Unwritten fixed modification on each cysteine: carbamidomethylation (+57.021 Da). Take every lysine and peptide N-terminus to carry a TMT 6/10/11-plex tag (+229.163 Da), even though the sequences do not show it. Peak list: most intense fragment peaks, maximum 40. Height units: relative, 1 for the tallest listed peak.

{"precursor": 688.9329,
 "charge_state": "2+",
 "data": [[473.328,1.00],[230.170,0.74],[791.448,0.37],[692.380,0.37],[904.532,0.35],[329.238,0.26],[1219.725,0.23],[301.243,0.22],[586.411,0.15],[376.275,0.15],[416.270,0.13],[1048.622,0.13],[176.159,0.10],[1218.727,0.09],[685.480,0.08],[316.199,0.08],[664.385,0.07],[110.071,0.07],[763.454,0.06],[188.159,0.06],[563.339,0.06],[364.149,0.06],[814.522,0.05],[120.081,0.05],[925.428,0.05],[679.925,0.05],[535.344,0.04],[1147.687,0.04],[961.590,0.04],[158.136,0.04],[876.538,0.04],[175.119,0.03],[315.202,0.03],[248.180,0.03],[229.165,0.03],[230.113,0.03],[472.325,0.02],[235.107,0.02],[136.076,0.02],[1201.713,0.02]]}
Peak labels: 120.081 immonium F, 230.170 intact tag, 235.107 int SF, 301.243 a(1), 329.238 b(1), 364.149 int SFE, 376.275 y(1), 416.270 b(2), 473.328 y(2), 535.344 a(3), 563.339 b(3), 586.411 y(3), 664.385 a(4), 679.925 prec-H2O²⁺, 685.480 y(4), 692.380 b(4), 763.454 a(5), 791.448 b(5), 814.522 y(5), 876.538 a(6), 904.532 b(6), 961.590 y(6), 1048.622 y(7)
Possible peptides: {"VSFEVLPK": "almost certain, 99%"}
Calculated monoisotopic mass: 1375.8481 Da
Error: +2.3 ppm
Matched intensity: 82%
From protein: Ubiquitin carboxyl-terminal hydrolase (NEMVEDRAFT_v1g207805, A7S704)
Organism: Nematostella vectensis

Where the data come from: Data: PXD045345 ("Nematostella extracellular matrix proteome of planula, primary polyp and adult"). The sample originates from Nematostella vectensis. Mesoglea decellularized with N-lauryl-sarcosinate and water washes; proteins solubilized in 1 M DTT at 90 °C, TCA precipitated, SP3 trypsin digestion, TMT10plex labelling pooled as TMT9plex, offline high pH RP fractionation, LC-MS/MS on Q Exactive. Protein cleavage by trypsin. Mass spectrometer used: Q Exactive.